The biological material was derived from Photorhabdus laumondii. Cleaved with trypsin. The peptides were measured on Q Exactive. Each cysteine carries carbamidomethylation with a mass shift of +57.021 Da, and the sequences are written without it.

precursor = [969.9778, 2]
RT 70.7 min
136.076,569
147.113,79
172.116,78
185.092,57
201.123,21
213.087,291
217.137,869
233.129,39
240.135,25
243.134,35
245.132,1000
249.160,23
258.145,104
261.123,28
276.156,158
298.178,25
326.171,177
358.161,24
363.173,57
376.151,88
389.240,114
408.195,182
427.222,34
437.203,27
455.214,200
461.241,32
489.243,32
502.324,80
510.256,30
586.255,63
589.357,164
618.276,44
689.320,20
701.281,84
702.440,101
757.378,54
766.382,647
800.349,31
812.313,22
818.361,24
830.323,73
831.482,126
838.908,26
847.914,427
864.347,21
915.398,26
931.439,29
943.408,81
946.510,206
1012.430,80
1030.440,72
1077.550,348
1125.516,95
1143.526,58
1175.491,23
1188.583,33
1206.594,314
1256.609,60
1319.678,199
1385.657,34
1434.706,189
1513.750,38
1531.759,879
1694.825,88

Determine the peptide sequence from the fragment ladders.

Converting the precursor at m/z 969.9778 (2+) to neutral mass gives 1937.941 Da.

The y ions, taken from the C-terminus, build up from water plus a proton (19.018):
y1 147.113: +128.095 = K
y2 276.156: +129.043 = E
y3 389.240: +113.084 = L/I
y4 502.324: +113.084 = L/I
y5 589.357: +87.033 = S
y6 702.440: +113.083 = L/I
y7 831.482: +129.042 = E
y8 946.510: +115.028 = D
y9 1077.550: +131.040 = M
y10 1206.594: +129.044 = E
y11 1319.678: +113.084 = L/I
y12 1434.706: +115.028 = D
y13 1531.759: +97.053 = P
y14 1694.825: +163.066 = Y
Spacing between the final y ion and MH+: 244.12 = a gap, perhaps F + P, or L/I + M

Reading the b ions from the N-terminus, with a proton (1.007) as the start:
b2 245.132: +244.125 = a gap, perhaps F + P, or L/I + M
b3 408.195: +163.063 = Y

Partial sequence: [244.125]YPDLEMDELSLLEK. L stands for leucine or isoleucine, which have the same mass.

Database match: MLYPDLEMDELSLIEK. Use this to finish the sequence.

244.125: ML, 244.125 by calculation
Calculated mass 1937.937 Da; observed 1937.941 Da.

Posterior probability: 0.99
Fragment assignments: 136.076 -> Imm-Y, 147.113 -> y1, 185.092 -> internal-PD-CO, 201.123 -> internal-LS, 213.087 -> internal-PD, 217.137 -> a2, 233.129 -> internal-YP-CO, 243.134 -> internal-LE, 245.132 -> b2, 258.145 -> y2-H2O, 261.123 -> internal-YP, 276.156 -> y2, 326.171 -> internal-PDL, 358.161 -> internal-DLE, 376.151 -> internal-YPD, 389.240 -> y3, 408.195 -> b3, 455.214 -> internal-PDLE, 502.324 -> y4, 586.255 -> internal-PDLEM, 589.357 -> y5, 701.281 -> internal-PDLEMD, 702.440 -> y6, 757.378 -> y13-H2O^2, 766.382 -> y13^2, 831.482 -> y7, 838.908 -> y14-H2O^2, 847.914 -> y14^2, 946.510 -> y8, 1077.550 -> y9, 1188.583 -> y10-H2O, 1206.594 -> y10, 1319.678 -> y11, 1434.706 -> y12, 1513.750 -> y13-H2O, 1531.759 -> y13, 1694.825 -> y14